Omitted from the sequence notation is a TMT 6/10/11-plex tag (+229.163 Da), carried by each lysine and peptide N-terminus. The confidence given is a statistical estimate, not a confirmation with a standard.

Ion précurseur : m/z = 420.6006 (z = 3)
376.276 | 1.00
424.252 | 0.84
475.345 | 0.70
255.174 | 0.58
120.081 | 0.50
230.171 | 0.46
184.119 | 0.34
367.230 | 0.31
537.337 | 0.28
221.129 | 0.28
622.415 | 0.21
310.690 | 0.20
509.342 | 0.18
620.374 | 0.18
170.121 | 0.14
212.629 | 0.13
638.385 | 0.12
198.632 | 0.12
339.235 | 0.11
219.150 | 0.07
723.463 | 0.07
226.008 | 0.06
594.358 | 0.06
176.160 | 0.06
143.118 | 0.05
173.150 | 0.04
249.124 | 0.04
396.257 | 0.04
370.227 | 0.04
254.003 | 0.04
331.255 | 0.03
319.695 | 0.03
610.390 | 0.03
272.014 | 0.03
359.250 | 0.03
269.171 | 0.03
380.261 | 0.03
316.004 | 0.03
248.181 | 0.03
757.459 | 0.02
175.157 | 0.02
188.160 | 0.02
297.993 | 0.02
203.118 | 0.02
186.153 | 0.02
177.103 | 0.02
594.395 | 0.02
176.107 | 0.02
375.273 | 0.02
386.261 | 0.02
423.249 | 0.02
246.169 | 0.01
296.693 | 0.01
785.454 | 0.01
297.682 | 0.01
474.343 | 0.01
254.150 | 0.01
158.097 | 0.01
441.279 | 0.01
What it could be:
  HGITFVK (99%)
Elemental formula: C54[13C]8H100N12[15N]2O13
Theoretical neutral mass: 1258.7803 Da
Mass error: -0.3 ppm
Labelled peaks: 120.081 imm F, 184.119 b1^2, 212.629 b2^2, 221.129 int. TF-28, 230.171 intact tag, 249.124 int. TF, 269.171 b3^2, 310.690 b4-18^2, 319.695 b4^2, 339.235 a1, 359.250 y1-17, 367.230 b1, 376.276 y1, 396.257 a2, 424.252 b2, 475.345 y2, 509.342 a3, 537.337 b3, 610.390 a4, 620.374 b4-18, 622.415 y3, 638.385 b4, 723.463 y4, 757.459 a5, 785.454 b5

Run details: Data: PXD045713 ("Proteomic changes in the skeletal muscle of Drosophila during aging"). Sample origin: Drosophila melanogaster. The sample: run type: fraction series; strain: w1118; material: thorax (skeletal muscle), male; mixed conditions: age 1 week and 8 weeks; fraction: 7. Peptides were produced with trypsin as the protease. Mass spectrometer: Orbitrap Fusion. Fragmentation method: HCD.